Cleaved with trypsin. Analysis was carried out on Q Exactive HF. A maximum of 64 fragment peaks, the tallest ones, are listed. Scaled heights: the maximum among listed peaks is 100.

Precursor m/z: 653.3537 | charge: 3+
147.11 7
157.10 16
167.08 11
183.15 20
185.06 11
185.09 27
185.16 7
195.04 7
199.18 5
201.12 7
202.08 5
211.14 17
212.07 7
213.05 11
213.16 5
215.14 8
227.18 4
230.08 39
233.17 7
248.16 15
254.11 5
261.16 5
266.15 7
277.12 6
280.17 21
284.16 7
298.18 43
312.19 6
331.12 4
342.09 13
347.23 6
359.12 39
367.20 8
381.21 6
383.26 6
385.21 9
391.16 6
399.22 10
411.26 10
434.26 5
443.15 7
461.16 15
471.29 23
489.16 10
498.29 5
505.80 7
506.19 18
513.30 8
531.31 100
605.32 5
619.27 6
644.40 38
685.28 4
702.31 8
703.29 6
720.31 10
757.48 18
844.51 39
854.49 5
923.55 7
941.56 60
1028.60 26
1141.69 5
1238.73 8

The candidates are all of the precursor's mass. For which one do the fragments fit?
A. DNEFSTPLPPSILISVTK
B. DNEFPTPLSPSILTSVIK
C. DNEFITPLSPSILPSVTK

Candidate C: DNEFITPLSPSILPSVTK. Count the b and y ions that match: 7 for A, 4 for B and 17 for C.

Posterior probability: 99%
Peak assignments: y5 531.31, y9 941.56, PLS internal 298.18, b2 230.08, b3 359.12, y8 844.51, y6 644.40, SP internal 185.09, y10 1028.60, y9²⁺ 471.29, PLS-H2O internal 280.17, PL-CO internal 183.15, y7 757.48, b4 506.19, PL internal 211.14, SP-CO internal 157.10, y2 248.16, b3-NH3 342.09, b2-NH3 213.05, SP-H2O internal 167.08, b4-NH3 489.16, PSIL internal 411.26, TPLS internal 399.22, b6 720.31, LSPS internal 385.21, y5-H2O 513.30, y12 1238.73, b6-H2O 702.31, IT internal 215.14, PSV-H2O internal 266.15, b2-H2O 212.07, y1 147.11, PSV internal 284.16, LS internal 201.12, y9-H2O 923.55, FI-CO internal 233.17, y10-H2O²⁺ 505.80, ITP internal 312.19, b5 619.27, b6-NH3 703.29, EF internal 277.12, y3 347.23, NEF internal 391.16, a2 202.08, y4 434.26, IL-CO internal 199.18, FI internal 261.16, IL internal 227.18, a3 331.12